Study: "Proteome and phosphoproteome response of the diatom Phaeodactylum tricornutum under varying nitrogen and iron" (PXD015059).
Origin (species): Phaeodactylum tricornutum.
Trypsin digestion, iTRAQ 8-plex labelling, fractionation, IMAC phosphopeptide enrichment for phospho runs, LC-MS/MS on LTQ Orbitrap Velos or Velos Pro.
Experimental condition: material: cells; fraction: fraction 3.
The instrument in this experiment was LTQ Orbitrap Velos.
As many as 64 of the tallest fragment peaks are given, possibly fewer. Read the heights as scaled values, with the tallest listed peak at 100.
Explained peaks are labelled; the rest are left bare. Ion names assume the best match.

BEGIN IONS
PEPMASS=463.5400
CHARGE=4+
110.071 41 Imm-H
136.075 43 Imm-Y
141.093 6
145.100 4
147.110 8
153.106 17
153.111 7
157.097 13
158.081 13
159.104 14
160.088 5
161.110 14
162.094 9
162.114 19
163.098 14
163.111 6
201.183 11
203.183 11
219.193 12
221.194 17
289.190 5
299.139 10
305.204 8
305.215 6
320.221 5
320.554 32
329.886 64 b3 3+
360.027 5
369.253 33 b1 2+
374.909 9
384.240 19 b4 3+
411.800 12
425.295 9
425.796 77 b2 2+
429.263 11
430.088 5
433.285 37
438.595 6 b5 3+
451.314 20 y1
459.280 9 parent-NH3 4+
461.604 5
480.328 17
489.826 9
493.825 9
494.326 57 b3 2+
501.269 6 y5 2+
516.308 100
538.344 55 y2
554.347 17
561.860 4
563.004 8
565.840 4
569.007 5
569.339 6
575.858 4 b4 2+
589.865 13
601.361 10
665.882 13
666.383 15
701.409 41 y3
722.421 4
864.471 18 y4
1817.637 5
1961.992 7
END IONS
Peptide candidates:
1) (itraq8)-K(itraq8)IHYYSK(itraq8)	fairly high, 90%
Modified residues: an iTRAQ 8-plex tag on the N-terminus, an iTRAQ 8-plex tag on K1 and an iTRAQ 8-plex tag on K7
Theoretical neutral mass: 1850.1182 Da
Precursor mass error: +6.8 ppm
Share of listed intensity explained: 45%
Bond coverage: 6 of 6
Observed mass: 1850.131 Da